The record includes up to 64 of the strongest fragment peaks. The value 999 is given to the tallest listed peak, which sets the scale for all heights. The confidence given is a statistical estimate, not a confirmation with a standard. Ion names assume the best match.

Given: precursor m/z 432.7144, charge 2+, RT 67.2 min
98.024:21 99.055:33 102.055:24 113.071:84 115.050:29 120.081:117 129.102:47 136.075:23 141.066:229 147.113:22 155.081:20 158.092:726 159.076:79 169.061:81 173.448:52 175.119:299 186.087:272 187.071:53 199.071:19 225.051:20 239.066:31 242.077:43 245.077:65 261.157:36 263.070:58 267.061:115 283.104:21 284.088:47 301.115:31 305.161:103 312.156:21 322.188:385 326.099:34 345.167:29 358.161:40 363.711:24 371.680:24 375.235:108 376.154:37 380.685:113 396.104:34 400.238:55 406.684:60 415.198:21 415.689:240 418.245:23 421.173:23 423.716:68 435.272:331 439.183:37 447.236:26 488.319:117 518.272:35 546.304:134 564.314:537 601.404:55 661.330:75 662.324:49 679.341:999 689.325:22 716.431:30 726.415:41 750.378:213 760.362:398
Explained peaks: 175.119 -> y1; 322.188 -> y2; 435.272 -> y3; 564.314 -> y4; 679.341 -> y5; 750.378 -> y6; 186.087 -> b2; 301.115 -> b3; 305.161 -> y2-17; 418.245 -> y3-17; 546.304 -> y4-18; 661.330 -> y5-18; 169.061 -> b2-17; 283.104 -> b3-18; 284.088 -> b3-17; 158.092 -> a2; 159.076 -> internal AD-28; 187.071 -> internal AD; 245.077 -> internal DE; 358.161 -> internal DEL; 102.055 -> imm(E); 120.081 -> imm(F)
Proposed sequence: NADELFR
Chance of being right: 0.99
Mods: none
Molecular formula: C37H57N11O13
Monoisotopic mass: 863.4137 Da
Error: +0.6 ppm
Intensity explained: 64%
Backbone bonds with an ion: 6 of 6
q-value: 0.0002
Source protein: Alkyl hydroperoxide reductase C (ahpC, A0ABV1DC59)
Observed mass: 863.414 Da
Order not fixed by the main ion series: none

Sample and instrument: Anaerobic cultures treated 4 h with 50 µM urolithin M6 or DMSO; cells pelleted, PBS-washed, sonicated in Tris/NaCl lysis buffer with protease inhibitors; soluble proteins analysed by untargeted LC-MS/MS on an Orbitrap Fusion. Sample conditions: material: cell lysate; treatment: vehicle (DMSO); time: 4 h. The enzyme used for digestion was trypsin. Instrument = Orbitrap Fusion.